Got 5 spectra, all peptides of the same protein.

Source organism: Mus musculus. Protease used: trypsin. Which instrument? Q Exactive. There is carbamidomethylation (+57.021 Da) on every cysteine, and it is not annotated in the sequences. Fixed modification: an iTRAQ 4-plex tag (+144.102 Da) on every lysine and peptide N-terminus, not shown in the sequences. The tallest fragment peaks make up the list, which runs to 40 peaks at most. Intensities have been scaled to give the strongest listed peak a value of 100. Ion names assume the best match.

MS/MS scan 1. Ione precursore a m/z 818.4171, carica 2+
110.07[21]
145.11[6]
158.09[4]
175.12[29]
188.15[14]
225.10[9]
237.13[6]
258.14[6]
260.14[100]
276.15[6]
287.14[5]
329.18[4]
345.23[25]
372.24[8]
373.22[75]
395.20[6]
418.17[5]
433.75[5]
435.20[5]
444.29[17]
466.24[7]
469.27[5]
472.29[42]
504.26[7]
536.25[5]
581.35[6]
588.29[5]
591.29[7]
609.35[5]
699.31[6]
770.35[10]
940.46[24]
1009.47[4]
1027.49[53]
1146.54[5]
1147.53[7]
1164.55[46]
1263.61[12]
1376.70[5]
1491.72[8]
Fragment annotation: 175.12 y(1), 435.20 y(3), 536.25 y(4), 699.31 y(5), 770.35 y(6), 940.46 y(8), 1027.49 y(9), 1164.55 y(10), 1263.61 y(11), 1376.70 y(12), 260.14 b(1), 373.22 b(2), 472.29 b(3), 609.35 b(4), 433.75 b(7)^2, 469.27 b(8)^2, 158.09 y(1)-17, 287.14 y(2)-17, 418.17 y(3)-17, 1009.47 y(9)-18, 1146.54 y(10)-18, 1147.53 y(10)-17, 345.23 a(2), 444.29 a(3), 581.35 a(4), 225.10 int(HS), 237.13 int(VH), 258.14 int(SGL), 329.18 int(SGLA), 395.20 int(HSGL), 110.07 imm H, 145.11 tag ion
Best match: DIVHSGLAYTMER
Match confidence: 0.99
Also possible: none in contention

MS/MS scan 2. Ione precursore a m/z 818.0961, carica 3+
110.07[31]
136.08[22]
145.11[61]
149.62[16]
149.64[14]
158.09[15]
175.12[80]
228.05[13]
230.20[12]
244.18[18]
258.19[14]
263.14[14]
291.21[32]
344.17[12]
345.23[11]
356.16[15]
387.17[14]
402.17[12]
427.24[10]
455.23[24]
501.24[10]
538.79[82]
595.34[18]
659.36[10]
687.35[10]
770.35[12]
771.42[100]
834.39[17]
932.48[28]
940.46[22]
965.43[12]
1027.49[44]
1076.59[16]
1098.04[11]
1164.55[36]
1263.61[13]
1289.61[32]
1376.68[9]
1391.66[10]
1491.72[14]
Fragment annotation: 175.12 y(1), 770.35 y(6), 940.46 y(8), 1027.49 y(9), 1164.55 y(10), 1263.61 y(11), 1376.68 y(12), 1491.72 y(13), 1098.04 y(19)^2, 258.19 b(1), 345.23 b(2), 1076.59 b(8), 538.79 b(8)^2, 595.34 b(9)^2, 158.09 y(1)-17, 230.20 a(1), 110.07 imm H, 136.08 imm Y, 145.11 tag ion
Best match: ISGASEKDIVHSGLAYTMER
Match confidence: 0.99
Also possible: none in contention

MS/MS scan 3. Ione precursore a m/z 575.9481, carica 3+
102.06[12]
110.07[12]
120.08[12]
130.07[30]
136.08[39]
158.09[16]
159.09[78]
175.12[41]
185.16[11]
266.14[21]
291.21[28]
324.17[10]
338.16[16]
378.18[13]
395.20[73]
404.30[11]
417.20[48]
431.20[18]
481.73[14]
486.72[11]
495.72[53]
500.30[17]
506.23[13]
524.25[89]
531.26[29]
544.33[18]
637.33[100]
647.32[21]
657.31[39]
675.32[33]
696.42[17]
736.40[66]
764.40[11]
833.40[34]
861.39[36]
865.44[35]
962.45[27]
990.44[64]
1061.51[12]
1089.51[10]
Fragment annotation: 175.12 y(1), 395.20 y(3), 524.25 y(4), 637.33 y(5), 736.40 y(6), 865.44 y(7), 531.26 b(3), 266.14 b(3)^2, 675.32 b(5), 338.16 b(5)^2, 861.39 b(6), 431.20 b(6)^2, 990.44 b(7), 495.72 b(7)^2, 1089.51 b(8), 158.09 y(1)-17, 378.18 y(3)-17, 506.23 y(4)-18, 657.31 b(5)-18, 486.72 b(7)-18^2, 647.32 a(5), 833.40 a(6), 962.45 a(7), 1061.51 a(8), 102.06 imm E, 136.08 imm Y, 159.09 imm W
Best match: RDDGSWEVIEGYR
Match confidence: 0.99
Also possible: none in contention

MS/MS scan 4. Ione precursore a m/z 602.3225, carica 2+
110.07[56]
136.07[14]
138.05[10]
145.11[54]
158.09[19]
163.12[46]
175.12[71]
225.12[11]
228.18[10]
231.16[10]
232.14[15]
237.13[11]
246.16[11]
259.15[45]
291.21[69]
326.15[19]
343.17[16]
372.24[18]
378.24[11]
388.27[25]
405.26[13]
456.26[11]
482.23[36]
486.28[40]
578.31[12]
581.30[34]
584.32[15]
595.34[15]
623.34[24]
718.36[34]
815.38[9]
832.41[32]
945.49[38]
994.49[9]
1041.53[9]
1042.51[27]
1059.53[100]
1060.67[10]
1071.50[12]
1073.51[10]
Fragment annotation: 175.12 y(1), 232.14 y(2), 482.23 y(4), 581.30 y(5), 718.36 y(6), 832.41 y(7), 945.49 y(8), 259.15 b(1), 372.24 b(2), 486.28 b(3), 623.34 b(4), 158.09 y(1)-17, 815.38 y(7)-17, 231.16 a(1), 595.34 a(4), 237.13 int(HV), 110.07 imm H, 136.07 imm Y, 145.11 tag ion
Best match: NLNHVSYGR
Match confidence: 0.99
Also possible: none in contention

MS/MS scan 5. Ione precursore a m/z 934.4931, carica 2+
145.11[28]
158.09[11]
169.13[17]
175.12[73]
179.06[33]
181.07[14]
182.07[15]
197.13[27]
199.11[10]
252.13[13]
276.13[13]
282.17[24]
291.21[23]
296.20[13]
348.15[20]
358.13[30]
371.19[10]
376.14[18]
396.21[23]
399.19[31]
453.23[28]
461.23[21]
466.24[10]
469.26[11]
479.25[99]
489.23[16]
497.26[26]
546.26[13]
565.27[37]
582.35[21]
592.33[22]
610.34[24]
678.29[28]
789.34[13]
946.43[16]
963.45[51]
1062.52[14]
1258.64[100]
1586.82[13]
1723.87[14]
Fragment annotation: 175.12 y(1), 565.27 y(4), 963.45 y(8), 1062.52 y(9), 1258.64 y(11), 1586.82 y(15), 282.17 b(1), 396.21 b(3), 497.26 b(4), 610.34 b(5), 158.09 y(1)-17, 946.43 y(8)-17, 479.25 b(4)-18, 592.33 b(5)-18, 469.26 a(4), 582.35 a(5), 169.13 int(PV-28), 197.13 int(PV), 199.11 int(PT), 276.13 int(FQ), 296.20 int(PVV), 399.19 int(PTAE), 546.26 int(PTAEF), 145.11 tag ion
Best match: HGGTIPVVPTAEFQDR
Match confidence: 0.99
Also possible: none in contention

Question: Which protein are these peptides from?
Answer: Glutamate dehydrogenase 1, mitochondrial (Glud1, P26443).

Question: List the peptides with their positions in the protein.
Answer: RDDGSWEVIEGYR (124-136), NLNHVSYGR (445-453), HGGTIPVVPTAEFQDR (481-496), ISGASEKDIVHSGLAYTMER (497-516), DIVHSGLAYTMER (504-516).

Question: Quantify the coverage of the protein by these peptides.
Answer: 58 of 558 residues; coverage 10%.